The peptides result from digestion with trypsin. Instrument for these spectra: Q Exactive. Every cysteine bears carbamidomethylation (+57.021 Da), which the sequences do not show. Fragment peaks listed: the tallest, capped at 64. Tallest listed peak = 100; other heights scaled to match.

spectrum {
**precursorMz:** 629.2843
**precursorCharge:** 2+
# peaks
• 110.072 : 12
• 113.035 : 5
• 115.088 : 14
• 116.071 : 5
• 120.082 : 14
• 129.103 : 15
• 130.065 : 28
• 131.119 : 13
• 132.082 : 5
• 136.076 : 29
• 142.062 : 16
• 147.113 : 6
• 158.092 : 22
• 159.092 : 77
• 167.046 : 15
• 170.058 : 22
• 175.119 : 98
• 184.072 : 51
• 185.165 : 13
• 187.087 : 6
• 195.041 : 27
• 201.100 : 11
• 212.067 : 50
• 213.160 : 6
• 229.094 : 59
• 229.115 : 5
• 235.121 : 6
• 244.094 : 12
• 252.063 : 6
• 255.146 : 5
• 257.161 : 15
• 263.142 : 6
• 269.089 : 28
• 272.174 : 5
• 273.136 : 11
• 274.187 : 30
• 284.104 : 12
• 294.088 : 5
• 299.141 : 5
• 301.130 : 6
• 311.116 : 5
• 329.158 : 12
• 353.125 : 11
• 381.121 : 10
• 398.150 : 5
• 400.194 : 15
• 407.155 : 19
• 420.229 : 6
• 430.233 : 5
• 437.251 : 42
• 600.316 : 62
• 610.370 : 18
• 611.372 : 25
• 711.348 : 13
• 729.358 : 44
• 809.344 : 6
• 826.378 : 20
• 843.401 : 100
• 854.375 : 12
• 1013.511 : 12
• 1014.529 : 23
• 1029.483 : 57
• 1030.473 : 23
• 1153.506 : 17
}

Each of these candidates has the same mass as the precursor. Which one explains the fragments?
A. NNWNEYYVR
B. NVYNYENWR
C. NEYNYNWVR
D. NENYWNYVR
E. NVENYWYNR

Option A, NNWNEYYVR. b and y ions matched: 8 for A, 1 for B, 4 for C, 4 for D and 1 for E.

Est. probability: 0.99
Fragment ions:
175.119 → y1
274.187 → y2
437.251 → y3
600.316 → y4
729.358 → y5
843.401 → y6
1029.483 → y7
229.094 → b2
158.092 → y1-NH3
257.161 → y2-NH3
420.229 → y3-NH3
711.348 → y5-H2O
826.378 → y6-NH3
212.067 → b2-NH3
398.150 → b3-NH3
201.100 → a2
244.094 → internal NE
263.142 → internal YV
273.136 → internal NW-CO
301.130 → internal NW
407.155 → internal NEY
136.076 → immonium Y
159.092 → immonium W